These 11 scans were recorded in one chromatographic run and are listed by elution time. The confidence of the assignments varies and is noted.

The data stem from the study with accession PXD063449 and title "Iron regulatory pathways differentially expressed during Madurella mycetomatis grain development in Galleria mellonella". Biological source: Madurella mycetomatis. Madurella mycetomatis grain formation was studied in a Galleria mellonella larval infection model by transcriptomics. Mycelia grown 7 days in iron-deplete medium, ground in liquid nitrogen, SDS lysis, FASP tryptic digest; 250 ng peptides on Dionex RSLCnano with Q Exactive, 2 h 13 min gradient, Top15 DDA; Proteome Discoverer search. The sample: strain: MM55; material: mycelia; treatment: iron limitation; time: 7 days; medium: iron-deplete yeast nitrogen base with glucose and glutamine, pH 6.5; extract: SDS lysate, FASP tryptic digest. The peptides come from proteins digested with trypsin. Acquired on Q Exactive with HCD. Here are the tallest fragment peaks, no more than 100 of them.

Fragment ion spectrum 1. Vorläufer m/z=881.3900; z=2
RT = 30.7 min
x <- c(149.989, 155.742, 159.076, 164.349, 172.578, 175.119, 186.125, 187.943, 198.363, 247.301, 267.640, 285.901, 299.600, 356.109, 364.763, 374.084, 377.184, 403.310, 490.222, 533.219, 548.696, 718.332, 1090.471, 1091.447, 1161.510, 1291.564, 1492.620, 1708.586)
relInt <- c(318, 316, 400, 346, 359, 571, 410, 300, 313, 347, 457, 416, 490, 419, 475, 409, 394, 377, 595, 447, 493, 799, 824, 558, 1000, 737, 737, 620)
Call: LASAEEAENEVEGEER
Reliability: strong, 90%
PTMs: none
Intensity explained: 27%
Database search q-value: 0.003
Protein: Prion-inhibition and propagation HeLo domain-containing protein (MMYC01_207445, A0A175VX17)
Neutral mass: 1760.765 Da
Stretches of unproven order: L1-E6, E8-E10, V11-E12, G13-E15
Assignments:
- 175.119: y1
- 490.222: y4
- 718.332: y6
- 1090.471: y9
- 1161.510: y10

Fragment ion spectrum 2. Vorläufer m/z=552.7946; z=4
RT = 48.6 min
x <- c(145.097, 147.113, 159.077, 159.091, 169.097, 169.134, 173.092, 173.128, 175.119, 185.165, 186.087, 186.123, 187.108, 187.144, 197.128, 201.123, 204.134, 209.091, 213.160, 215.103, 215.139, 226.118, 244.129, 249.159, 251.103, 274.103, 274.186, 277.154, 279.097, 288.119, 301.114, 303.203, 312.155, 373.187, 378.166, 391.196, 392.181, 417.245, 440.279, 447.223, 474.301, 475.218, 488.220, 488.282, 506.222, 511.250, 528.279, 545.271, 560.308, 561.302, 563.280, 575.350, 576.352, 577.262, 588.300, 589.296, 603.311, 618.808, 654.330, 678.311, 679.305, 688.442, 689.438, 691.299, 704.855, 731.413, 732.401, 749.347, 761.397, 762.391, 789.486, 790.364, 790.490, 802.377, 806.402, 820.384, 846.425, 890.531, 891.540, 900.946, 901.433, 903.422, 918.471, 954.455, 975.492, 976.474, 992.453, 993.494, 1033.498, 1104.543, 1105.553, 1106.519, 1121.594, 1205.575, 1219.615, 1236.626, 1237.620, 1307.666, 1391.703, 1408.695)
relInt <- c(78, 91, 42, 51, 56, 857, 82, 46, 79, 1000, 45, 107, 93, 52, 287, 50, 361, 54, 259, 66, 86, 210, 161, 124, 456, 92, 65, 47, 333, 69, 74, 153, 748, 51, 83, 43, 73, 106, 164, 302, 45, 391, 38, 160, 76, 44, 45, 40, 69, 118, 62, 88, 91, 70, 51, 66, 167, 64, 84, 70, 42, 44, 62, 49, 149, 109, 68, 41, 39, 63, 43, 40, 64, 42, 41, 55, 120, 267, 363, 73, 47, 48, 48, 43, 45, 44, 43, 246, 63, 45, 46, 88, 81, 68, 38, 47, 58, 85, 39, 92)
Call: not identified
Neutral mass: 2207.149 Da

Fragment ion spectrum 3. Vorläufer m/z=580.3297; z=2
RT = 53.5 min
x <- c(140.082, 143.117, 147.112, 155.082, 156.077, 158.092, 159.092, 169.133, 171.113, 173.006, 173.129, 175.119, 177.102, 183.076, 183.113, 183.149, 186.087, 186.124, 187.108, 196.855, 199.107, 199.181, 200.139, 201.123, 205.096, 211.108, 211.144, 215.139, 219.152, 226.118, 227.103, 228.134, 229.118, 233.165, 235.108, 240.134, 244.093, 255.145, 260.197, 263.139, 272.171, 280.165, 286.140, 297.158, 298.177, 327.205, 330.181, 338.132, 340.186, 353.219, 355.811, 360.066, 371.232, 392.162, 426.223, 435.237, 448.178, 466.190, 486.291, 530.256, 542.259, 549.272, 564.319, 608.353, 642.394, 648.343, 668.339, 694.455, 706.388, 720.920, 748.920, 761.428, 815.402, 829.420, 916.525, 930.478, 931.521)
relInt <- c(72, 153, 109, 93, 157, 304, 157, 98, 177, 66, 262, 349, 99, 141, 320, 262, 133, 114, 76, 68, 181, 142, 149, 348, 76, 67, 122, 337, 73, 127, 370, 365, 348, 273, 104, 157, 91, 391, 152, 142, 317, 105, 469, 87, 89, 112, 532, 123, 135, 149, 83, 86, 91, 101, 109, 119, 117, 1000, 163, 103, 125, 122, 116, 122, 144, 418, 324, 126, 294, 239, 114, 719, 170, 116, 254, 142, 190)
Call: not identified
Neutral mass: 1158.645 Da

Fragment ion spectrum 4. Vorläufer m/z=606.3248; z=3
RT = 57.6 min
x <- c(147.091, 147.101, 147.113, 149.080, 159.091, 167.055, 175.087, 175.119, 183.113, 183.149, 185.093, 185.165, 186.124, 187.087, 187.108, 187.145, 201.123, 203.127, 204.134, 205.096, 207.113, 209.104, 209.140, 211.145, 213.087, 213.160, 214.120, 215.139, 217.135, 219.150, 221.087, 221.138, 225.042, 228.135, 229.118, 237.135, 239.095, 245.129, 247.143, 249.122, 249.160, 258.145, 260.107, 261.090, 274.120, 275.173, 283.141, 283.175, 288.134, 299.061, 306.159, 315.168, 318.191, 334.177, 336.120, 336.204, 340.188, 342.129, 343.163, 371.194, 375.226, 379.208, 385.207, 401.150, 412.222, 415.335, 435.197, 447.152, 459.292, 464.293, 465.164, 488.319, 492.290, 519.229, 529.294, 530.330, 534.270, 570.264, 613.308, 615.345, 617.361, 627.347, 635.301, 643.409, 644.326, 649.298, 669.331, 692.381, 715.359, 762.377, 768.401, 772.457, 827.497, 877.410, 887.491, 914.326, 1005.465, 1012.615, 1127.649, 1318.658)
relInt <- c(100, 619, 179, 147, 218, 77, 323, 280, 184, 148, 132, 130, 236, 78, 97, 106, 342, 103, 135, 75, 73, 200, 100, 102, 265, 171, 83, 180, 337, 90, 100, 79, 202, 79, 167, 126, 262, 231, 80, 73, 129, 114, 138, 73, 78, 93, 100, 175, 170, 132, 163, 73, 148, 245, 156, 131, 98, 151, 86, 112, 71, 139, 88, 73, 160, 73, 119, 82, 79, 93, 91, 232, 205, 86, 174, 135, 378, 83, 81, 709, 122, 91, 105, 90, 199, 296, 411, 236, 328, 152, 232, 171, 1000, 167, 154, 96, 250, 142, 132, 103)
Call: unidentified
Neutral mass: 1815.953 Da
Part of the spectrum fits: IDPDEIAALAGK (2+), giving y1 147.113, y2 204.134, b2 229.118, y3 275.173, y5 459.292, y6 530.330, y7 643.409, y8 772.457

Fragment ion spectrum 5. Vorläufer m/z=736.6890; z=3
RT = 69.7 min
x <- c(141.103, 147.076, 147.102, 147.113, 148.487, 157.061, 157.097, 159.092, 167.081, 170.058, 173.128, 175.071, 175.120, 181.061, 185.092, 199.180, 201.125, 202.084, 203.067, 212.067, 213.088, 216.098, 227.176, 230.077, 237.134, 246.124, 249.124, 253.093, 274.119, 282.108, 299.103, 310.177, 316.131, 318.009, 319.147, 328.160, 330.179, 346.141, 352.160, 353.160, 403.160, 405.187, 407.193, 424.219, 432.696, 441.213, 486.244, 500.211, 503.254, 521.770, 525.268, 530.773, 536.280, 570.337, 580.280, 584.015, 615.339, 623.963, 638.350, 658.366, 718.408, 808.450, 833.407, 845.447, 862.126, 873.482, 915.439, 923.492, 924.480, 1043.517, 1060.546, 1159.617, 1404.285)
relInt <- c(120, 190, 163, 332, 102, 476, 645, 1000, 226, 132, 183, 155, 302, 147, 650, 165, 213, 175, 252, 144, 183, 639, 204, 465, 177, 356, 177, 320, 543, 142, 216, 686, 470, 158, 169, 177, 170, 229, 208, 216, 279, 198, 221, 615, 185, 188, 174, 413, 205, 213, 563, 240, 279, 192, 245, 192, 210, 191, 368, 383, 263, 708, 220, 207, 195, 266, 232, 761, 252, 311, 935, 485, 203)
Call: unknown
Neutral mass: 2207.045 Da

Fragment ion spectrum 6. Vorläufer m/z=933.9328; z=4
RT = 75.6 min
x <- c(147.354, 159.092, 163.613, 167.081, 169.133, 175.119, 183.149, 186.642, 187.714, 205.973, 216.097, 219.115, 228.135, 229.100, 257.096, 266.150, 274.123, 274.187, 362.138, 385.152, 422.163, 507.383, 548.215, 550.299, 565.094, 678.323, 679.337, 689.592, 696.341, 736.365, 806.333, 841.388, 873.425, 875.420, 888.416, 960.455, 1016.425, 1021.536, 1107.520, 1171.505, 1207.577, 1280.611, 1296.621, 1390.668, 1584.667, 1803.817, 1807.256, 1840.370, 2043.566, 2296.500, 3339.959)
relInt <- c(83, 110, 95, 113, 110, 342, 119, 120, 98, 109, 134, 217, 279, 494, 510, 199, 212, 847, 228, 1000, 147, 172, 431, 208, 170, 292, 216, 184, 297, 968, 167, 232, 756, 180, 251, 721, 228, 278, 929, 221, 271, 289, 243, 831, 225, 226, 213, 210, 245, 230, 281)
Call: not identified
Neutral mass: 3731.702 Da

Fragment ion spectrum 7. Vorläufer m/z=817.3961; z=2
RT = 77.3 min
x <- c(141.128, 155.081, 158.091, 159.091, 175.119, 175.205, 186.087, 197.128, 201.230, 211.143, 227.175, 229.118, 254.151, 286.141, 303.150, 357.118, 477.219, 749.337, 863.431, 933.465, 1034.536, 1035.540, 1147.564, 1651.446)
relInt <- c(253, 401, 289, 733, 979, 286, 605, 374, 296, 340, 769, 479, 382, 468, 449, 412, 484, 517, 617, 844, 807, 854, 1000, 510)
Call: GQMGIDVALQEMWR
Reliability: strong, 85%
PTMs: none
Intensity explained: 48%
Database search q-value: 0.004
Protein: Rhomboid protein 2 (MMYC01_203992, A0A175W3L3)
Neutral mass: 1632.778 Da
Stretches of unproven order: G1-Q2, M3-I5, D6-V7, A8-L9, Q10-W13
Assignments:
- 158.091: a2
- 159.091: Imm-W
- 175.119: y1
- 186.087: b2
- 229.118: ID internal
- 286.141: GID internal
- 357.118: b4-17
- 749.337: y5
- 933.465: y7
- 1147.564: y9

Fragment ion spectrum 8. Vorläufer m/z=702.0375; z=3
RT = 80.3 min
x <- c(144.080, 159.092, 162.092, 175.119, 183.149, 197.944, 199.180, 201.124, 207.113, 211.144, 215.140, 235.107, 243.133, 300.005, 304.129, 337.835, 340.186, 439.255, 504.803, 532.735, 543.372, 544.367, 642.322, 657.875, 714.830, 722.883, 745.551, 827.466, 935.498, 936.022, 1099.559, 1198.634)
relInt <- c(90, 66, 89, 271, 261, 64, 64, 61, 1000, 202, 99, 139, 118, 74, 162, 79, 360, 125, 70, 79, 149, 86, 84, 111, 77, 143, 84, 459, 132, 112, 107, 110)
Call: SFSEPLEVVELSEDVLRR
Reliability: strong, 90%
PTMs: none
Intensity explained: 75%
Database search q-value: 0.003
Protein: F-box protein YLR352W (MMYC01_209089, A0A175VSW3)
Neutral mass: 2103.091 Da
Stretches of unproven order: S1-F2, S3-E4, P5-E7, V8-D14, V15-R17
Assignments:
- 175.119: y1
- 183.149: PL-28 internal
- 201.124: LS internal
- 207.113: a2
- 211.144: PL internal
- 215.140: LE-28 internal
- 235.107: b2
- 243.133: LE internal
- 304.129: b3-18
- 340.186: EPL internal
- 439.255: PLEV internal
- 543.372: y4
- 657.875: y11(2+)
- 827.466: y14(2+)
- 935.498: y16(2+)
- 1099.559: y9-17
- 1198.634: y10-17

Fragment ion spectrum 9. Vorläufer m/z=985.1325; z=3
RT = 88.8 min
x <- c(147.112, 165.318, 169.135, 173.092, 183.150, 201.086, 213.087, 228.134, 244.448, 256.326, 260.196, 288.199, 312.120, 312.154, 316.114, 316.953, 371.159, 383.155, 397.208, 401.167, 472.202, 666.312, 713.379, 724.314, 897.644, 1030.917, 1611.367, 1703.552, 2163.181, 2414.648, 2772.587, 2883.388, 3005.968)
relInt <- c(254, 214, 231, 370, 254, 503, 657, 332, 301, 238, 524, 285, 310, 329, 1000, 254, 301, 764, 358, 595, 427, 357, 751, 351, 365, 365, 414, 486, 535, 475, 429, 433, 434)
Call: no peptide assigned
Neutral mass: 2952.376 Da

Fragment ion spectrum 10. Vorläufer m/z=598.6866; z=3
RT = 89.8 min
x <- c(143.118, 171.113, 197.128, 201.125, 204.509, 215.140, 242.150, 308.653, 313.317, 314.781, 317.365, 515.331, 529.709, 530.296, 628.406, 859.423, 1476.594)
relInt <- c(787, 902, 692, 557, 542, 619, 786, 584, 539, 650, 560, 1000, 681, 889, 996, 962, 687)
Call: AVALALAEAGADILLVQR
Reliability: weak, 60%
Neutral mass: 1793.038 Da
Assignments:
- 143.118: a2
- 171.113: b2
- 242.150: b3
- 515.331: y4
- 628.406: y5

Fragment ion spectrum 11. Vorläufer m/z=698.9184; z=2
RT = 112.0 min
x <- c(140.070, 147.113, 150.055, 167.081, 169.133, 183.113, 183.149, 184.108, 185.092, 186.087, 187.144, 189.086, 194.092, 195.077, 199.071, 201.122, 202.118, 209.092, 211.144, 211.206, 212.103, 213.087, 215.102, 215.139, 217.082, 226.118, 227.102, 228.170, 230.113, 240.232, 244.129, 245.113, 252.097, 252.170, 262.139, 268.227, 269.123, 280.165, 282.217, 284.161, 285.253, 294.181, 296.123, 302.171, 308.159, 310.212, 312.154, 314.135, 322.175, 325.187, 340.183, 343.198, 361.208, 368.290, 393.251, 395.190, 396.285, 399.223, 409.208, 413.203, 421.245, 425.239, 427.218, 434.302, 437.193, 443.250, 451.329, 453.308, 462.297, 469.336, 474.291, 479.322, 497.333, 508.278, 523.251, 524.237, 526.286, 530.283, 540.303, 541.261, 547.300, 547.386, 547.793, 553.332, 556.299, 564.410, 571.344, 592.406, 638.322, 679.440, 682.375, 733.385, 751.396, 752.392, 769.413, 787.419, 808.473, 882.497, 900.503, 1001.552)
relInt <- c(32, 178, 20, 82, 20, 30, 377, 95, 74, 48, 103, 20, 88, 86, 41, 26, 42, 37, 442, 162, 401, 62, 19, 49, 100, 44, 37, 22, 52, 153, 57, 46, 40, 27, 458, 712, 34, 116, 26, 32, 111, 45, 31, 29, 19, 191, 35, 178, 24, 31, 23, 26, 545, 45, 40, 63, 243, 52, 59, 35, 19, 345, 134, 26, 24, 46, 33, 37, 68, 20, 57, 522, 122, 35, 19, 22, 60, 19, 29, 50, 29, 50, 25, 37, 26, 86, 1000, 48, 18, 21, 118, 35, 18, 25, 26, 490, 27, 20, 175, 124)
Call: unknown
Neutral mass: 1395.822 Da